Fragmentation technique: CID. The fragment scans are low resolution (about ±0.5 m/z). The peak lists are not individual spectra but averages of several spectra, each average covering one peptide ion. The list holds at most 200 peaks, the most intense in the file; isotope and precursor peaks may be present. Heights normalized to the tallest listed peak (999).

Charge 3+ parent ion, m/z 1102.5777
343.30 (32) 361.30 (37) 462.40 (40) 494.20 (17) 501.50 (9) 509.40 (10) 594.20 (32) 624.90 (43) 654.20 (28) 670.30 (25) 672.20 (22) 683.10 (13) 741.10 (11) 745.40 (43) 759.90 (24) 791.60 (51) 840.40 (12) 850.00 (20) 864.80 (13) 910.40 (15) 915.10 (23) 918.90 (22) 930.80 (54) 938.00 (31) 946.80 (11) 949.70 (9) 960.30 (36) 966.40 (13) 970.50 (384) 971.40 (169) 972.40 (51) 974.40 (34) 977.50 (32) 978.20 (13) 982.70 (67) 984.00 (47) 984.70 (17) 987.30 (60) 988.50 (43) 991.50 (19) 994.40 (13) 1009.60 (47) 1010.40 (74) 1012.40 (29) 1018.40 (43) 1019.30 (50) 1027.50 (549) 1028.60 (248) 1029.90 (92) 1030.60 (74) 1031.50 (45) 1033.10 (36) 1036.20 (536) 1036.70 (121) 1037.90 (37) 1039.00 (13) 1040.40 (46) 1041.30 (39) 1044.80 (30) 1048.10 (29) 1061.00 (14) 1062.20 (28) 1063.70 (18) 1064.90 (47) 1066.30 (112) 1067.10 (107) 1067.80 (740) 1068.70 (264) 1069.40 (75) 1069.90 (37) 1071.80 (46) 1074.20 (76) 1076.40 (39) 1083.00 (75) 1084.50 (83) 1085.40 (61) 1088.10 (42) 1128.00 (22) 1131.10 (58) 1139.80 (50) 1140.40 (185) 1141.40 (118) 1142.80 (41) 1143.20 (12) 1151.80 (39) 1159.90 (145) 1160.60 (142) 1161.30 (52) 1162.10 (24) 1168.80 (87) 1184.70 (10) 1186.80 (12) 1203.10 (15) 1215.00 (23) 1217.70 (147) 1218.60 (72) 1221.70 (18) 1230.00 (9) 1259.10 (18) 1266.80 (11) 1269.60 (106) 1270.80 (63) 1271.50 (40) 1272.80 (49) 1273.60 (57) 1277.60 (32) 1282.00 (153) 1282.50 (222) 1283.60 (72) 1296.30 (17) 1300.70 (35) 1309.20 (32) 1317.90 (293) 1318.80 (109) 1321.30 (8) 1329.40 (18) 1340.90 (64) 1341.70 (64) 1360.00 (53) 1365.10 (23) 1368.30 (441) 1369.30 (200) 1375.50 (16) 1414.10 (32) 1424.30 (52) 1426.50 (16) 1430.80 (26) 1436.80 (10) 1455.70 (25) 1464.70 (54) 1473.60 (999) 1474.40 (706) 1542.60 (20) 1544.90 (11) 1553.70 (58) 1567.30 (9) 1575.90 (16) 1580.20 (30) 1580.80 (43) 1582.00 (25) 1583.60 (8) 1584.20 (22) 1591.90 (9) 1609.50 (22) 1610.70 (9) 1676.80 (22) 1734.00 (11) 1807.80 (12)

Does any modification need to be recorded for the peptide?
Yes, list carbamidomethylation on C3.

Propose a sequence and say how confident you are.
  LSC(cam)PITAEDTSGTLYDKLAELGPQGLITTLK (0.99)

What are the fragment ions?
1473.60	y28++ or b28++
1027.50	y10
1036.20	y29+++
1368.30	y26++
970.50	y9
1317.90	y25++
1028.60	y10 isotope
1282.50	y24++
1140.40	y11 or b21++
971.40	y9 isotope
1217.70	y23++
1160.60	y22++
1066.30	y20++
1269.60	y12
1029.90	y29-H2O+++
1168.80	b22++
987.30	b9
791.60	y15++
745.40	y7
1580.20	b30++
654.20	b6-H2O
670.30	y6-H2O
1609.50	b15
672.20	b6
1610.70	b15 isotope

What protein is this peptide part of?
Methionyl-tRNA formyltransferase (fmt, P23882), residues 155 to 185.

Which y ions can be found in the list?
y7, y9, y10, y12, y15, y20, y22, y23, y24, y25, y26 and y29.

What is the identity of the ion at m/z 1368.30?
At m/z 1368.30: y26++, corresponding to the last 26 residues (TAEDTSGTLYDKLAELGPQGLITTLK), charge 2+.

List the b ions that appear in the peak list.
b6, b9, b15, b22 and b30.